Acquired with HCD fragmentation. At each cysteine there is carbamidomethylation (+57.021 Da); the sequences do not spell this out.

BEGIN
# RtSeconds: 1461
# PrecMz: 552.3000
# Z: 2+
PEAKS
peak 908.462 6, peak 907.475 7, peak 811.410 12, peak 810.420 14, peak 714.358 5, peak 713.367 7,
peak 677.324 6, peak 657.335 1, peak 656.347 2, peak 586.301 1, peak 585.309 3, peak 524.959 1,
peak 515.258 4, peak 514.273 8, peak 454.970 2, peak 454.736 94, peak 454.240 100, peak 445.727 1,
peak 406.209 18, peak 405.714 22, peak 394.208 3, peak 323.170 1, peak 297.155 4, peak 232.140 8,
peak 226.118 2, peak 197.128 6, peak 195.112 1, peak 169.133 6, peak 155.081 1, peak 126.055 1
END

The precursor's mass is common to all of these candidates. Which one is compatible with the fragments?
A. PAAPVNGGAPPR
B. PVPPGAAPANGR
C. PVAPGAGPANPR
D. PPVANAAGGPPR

It's B: PVPPGAAPANGR. b and y ions matched in the spectrum: 0 for A, 10 for B, 3 for C and 3 for D.

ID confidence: firm
Interpreted peaks:
ion	m/z
int PG	155.08
a2	169.13
int PP	195.11
b2	197.13
int PGA	226.12
y2	232.14
int PGAA	297.16
int PPGA	323.17
int PPGAA	394.21
y9²⁺	405.71
y10-NH3²⁺	445.73
y10²⁺	454.24
y5	514.27
y6	585.31
y7	656.35
y8	713.37
y9	810.42
y10	907.48